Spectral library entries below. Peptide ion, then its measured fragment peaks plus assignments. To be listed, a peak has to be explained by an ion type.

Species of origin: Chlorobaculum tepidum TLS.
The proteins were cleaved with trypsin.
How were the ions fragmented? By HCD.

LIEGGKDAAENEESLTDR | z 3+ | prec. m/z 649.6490
<199.180, 1.000> = a2
<227.175, 0.275> = b2
<391.193, 0.149> = y3
<591.308, 0.484> = y5
<598.353, 0.130> = b6
<720.351, 0.515> = y6
<851.879, 0.287> = y16-H2O^2+
<860.881, 0.299> = y16^2+
<963.441, 0.197> = y8
<1074.468, 0.142> = y9-H2O
<1092.482, 0.137> = y9
<1163.517, 0.168> = y10
<1234.549, 0.297> = y11
<1349.572, 0.193> = y12
ID confidence: 0.99

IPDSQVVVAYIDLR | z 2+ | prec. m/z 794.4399
<183.149, 0.114> = a2
<185.092, 0.104> = int. PD-CO
<201.123, 0.062> = int. ID-CO
<211.144, 0.105> = b2
<213.087, 0.266> = int. PD
<216.098, 0.062> = int. SQ
<229.118, 0.067> = int. ID
<282.108, 0.082> = int. PDS-H2O
<288.203, 0.960> = y2
<300.119, 0.162> = int. PDS
<326.171, 0.051> = b3
<392.182, 0.055> = int. YID
<413.205, 0.045> = b4
<428.177, 0.263> = int. PDSQ
<527.246, 0.246> = int. PDSQV
<541.261, 0.134> = b5
<679.378, 0.094> = y5
<750.412, 0.433> = y6
<849.481, 0.607> = y7
<948.551, 1.000> = y8
<1047.619, 0.621> = y9
<1175.677, 0.186> = y10
<1262.707, 0.305> = y11
<1377.735, 0.300> = y12
<1474.791, 0.127> = y13
ID confidence: 0.99

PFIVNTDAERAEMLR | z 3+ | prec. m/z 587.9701
<217.133, 0.613> = a2
<245.128, 0.543> = b2
<288.203, 0.081> = y2
<358.213, 0.127> = b3
<419.242, 0.093> = y3
<488.256, 0.290> = y8^2+
<545.771, 0.072> = y9^2+
<653.316, 0.324> = y11^2+
<672.377, 0.066> = b6
<702.849, 0.799> = y12^2+
<759.392, 1.000> = y13^2+
<832.927, 0.784> = y14^2+
ID confidence: 0.99

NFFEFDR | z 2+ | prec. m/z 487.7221
<234.124, 0.788> = a2
<235.107, 0.030> = int. FD-CO
<245.093, 0.053> = b2-NH3
<249.123, 0.068> = int. FE-CO
<262.119, 0.102> = b2
<263.102, 0.036> = int. FD
<273.120, 0.095> = y2-NH3
<277.119, 0.121> = int. FE
<290.146, 0.032> = y2
<409.188, 0.033> = b3
<420.188, 0.084> = y3-NH3
<437.214, 0.335> = y3
<548.246, 0.135> = y4-H2O
<566.257, 0.597> = y4
<696.302, 0.033> = y5-NH3
<713.325, 1.000> = y5
<860.392, 0.065> = y6
ID confidence: 0.99